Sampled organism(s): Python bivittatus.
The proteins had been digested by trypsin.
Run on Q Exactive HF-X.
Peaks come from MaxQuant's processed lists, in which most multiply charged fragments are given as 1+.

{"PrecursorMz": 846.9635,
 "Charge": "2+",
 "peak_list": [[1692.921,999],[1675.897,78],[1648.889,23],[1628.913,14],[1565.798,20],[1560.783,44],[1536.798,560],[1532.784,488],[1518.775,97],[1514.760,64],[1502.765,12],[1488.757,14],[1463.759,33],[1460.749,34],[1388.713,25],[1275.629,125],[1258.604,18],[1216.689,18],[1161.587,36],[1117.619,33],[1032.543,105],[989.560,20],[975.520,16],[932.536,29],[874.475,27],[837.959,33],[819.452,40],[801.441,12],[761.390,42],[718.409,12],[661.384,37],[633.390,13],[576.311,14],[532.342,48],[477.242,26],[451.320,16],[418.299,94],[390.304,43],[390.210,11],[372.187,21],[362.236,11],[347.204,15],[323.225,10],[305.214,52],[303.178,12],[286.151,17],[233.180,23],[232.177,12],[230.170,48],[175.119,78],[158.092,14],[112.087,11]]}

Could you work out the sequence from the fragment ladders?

Precursor m/z 846.9635, charge 2+, neutral mass 1691.912 Da.

y ions in order from the C-terminus, measured from water plus a proton (19.018):
y1 175.119: +156.101 = R
y2 303.178: +128.059 = Q
y3 390.210: +87.032 = S
y4 477.242: +87.032 = S
y5 576.311: +99.069 = V
y7 761.390: +185.079 = a gap, perhaps A + N, or G + Q
y8 874.475: +113.085 = L/I
y9 975.520: +101.045 = T
y10 1032.543: +57.023 = G
y11 1161.587: +129.044 = E
y12 1275.629: +114.042 = N
Difference between MH+ and the last y ion: 417.29 = L/I with the terminal +304.21

b series (read from the N-terminus; start 1.007, a proton):
b1 418.299: +417.292 = L/I with the terminal +304.21
b2 532.342: +114.043 = N
b3 661.384: +129.042 = E
b4 718.409: +57.025 = G
b5 819.452: +101.043 = T
b6 932.536: +113.084 = L/I
b7 989.560: +57.024 = G
b8 1117.619: +128.059 = Q
b9 1216.689: +99.070 = V

Answer: the peptide is [TMTpro]-LNEGTLGQVSSQR, with calculated mass 1691.913 Da. Caveat: nothing in these steps tells L from I.

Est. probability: 0.99
Peak assignments: 112.087 is imm(R-NH3) | 158.092 is y1-NH3 | 175.119 is y1 | 286.151 is y2-NH3 | 303.178 is y2 | 305.214 is whole tag | 372.187 is internal-GQVS | 390.210 is y3 | 390.304 is a1 | 418.299 is b1 | 477.242 is y4 | 532.342 is b2 | 576.311 is y5 | 633.390 is a3 | 661.384 is b3 | 718.409 is b4 | 761.390 is y7 | 801.441 is b5-H2O | 819.452 is b5 | 837.959 is prec-H2O^2 | 874.475 is y8 | 932.536 is b6 | 975.520 is y9 | 989.560 is b7 | 1032.543 is y10 | 1117.619 is b8 | 1161.587 is y11 | 1216.689 is b9 | 1258.604 is y12-NH3 | 1275.629 is y12 | 1692.921 is prec